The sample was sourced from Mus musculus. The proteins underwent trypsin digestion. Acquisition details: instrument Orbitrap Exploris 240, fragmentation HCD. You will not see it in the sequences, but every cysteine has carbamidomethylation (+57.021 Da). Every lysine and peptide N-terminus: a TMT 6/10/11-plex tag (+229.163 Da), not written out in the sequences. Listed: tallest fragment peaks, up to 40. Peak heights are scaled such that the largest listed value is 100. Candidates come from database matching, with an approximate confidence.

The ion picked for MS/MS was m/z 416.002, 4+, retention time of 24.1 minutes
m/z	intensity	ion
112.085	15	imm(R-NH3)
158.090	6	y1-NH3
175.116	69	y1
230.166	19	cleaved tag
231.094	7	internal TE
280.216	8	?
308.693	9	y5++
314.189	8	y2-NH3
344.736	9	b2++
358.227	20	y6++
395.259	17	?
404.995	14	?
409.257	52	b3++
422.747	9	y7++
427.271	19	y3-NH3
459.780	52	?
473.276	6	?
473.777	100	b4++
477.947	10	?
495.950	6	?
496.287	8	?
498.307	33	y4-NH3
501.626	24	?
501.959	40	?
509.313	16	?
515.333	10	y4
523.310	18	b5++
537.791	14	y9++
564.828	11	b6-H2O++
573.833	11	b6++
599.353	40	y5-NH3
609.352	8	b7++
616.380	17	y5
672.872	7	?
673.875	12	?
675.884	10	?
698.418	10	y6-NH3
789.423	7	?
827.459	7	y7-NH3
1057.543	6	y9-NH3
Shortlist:
* KTEEVTALRR: 99%
Molecular formula: C66[13C]8H131N19[15N]2O21
Matched intensity: 69%
Organism: Mus musculus
Neutral mass: 1659.979 Da
Order not shown by the fragments: L8-R9